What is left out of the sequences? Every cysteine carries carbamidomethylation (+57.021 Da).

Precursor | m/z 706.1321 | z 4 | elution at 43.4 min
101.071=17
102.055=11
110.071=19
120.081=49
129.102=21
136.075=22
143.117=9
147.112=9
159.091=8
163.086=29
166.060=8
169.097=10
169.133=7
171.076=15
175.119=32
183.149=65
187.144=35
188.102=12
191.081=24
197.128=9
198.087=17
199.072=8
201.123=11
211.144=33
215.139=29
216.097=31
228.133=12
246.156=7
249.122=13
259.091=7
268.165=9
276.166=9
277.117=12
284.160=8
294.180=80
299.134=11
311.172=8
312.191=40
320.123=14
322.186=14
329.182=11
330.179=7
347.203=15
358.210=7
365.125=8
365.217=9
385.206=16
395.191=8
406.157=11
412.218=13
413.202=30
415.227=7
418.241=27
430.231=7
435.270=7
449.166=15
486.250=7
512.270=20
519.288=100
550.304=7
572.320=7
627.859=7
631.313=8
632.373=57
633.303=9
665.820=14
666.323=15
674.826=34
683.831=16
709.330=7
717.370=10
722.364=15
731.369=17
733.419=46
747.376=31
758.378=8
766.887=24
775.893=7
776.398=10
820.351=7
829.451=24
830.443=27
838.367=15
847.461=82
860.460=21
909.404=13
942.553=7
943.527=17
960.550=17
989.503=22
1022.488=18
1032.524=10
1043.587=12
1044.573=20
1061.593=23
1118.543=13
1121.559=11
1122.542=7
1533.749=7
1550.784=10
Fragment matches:
101.071  a1
102.055  Imm-E
110.071  Imm-H
169.097  AP internal
175.119  y1
183.149  PI-CO internal
187.144  TL-CO internal
188.102  a2
197.128  TL-H2O internal
198.087  b2-H2O
199.072  b2-NH3
201.123  SL internal
211.144  PI internal
215.139  TL internal
216.097  b2
228.133  LN internal
276.166  y2
294.180  PIT-H2O internal
299.134  b3-H2O
311.172  TLN-H2O internal
312.191  PIT internal
329.182  TLN internal
330.179  y3-NH3
347.203  y3
358.210  y7-H2O++
412.218  b4-H2O
413.202  b4-NH3
415.227  y8-H2O++
418.241  y4
430.231  b4
512.270  b5-NH3
519.288  y5
627.859  y12-NH3++
631.313  b12-H2O++
632.373  y6
674.826  b13-H2O++
683.831  b13++
731.369  b14-H2O++
733.419  y7
766.887  b15-H2O++
775.893  b15++
776.398  b15++ 13C
829.451  y16++
830.443  y8-NH3
847.461  y8
943.527  y9-NH3
960.550  y9
1043.587  y10-H2O
1044.573  y10-NH3
1061.593  y10
1533.749  b15-NH3
1550.784  b15
Sequence: QSTLVIAEHANDSLAPITLNTITAATR [near certain]
Formula: C121H205N35O42 | Error: +0.4 ppm | Bonds covered: 15 of 26 | Source protein: Electron transfer flavoprotein subunit alpha, mitochondrial (ETFA, P13804) | Residues: 20-46 | Neutral mass: 2820.499 Da | Order not fixed by the main ion series: Q1-S2, T3-L4, V5-N11, D12-S13, L14-A15, P16-I17

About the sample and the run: Organism of origin: Homo sapiens. Conditions of this sample: run type: fraction series; strain: MHCC97H; material: cells; health: hepatocellular carcinoma; method: Q Exactive, data-dependent LC-MS/MS. MS2 fragmentation method: HCD.